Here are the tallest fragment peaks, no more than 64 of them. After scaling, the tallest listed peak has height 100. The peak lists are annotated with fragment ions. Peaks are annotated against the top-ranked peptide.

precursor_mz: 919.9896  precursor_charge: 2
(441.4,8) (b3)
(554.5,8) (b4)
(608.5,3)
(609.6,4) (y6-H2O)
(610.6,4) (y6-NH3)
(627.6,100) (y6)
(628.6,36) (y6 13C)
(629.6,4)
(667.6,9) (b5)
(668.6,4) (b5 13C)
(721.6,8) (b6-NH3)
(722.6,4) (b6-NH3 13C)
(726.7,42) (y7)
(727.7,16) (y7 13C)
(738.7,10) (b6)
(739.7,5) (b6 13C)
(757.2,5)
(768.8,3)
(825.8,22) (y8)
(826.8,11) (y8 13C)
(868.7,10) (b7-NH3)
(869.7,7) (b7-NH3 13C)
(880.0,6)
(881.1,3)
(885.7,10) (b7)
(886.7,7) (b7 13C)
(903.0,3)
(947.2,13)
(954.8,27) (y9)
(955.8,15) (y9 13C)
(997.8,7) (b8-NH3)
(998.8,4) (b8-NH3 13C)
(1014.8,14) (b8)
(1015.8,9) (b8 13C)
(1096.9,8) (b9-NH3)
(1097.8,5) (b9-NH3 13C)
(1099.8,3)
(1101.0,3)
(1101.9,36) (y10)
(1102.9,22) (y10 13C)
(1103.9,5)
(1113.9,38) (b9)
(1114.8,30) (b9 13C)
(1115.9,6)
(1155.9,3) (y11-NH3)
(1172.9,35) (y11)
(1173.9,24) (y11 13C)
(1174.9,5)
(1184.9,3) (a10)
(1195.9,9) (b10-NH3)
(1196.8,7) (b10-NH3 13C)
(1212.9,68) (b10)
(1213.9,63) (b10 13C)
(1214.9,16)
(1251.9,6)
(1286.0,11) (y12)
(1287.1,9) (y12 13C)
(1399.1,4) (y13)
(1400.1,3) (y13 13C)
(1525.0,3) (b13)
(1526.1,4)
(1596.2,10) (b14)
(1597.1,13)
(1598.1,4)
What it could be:
1) NYYLIAFEVVPTNAPK: 0.99
Mods: none
Chemical formula: C88H131N19O24
Theoretical neutral mass: 1837.9614 Da
Precursor error: +1.7 ppm
Share of listed intensity explained: 88%
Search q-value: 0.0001

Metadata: Organism: Selaginella moellendorffii. Conditions of this sample: run type: fraction series; material: green tissue; extract: native protein extract, size exclusion chromatography; fraction: SEC fraction 26. The protease used was trypsin. What were the spectra measured on? Orbitrap Fusion Lumos. Fragment masses are of low resolution, good to about 0.5 m/z.